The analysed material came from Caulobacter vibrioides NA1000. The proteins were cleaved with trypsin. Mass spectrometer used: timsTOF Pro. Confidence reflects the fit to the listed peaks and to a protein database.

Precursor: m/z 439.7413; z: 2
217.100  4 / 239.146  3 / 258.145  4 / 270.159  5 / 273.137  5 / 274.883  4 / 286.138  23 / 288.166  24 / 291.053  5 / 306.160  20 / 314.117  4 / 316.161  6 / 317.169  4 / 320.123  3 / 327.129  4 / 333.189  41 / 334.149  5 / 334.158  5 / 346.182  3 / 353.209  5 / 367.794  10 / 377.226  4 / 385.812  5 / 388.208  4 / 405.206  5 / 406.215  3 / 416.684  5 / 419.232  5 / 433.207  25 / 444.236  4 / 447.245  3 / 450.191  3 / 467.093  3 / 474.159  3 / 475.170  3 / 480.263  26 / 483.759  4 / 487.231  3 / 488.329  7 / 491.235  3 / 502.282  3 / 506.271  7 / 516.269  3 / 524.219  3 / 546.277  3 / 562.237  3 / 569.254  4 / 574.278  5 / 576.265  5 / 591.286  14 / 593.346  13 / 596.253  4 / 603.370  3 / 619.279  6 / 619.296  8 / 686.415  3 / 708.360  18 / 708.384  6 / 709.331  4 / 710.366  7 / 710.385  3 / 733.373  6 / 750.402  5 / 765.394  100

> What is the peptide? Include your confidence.
LGDLFWK
How sure: 98%

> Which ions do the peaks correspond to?
258.145 = a3, 286.138 = b3, 316.161 = y2-NH3, 333.189 = y2, 346.182 = y5-NH3^2, 433.207 = internal GDLF, 480.263 = y3, 593.346 = y4, 708.360 = y5, 765.394 = y6

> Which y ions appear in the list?
y2, y3, y4, y5 and y6.

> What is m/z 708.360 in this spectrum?
Peak at m/z 708.360, assigned y5: the last 5 residues (DLFWK), charge 1+.

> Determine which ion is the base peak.
Ion: y6. m/z: 765.394. Corresponds to the last 6 residues (GDLFWK), charge 1+.

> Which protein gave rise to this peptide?
NADH-quinone oxidoreductase chain L (nuoL, A0A0H3C8S0), residues 623 to 629.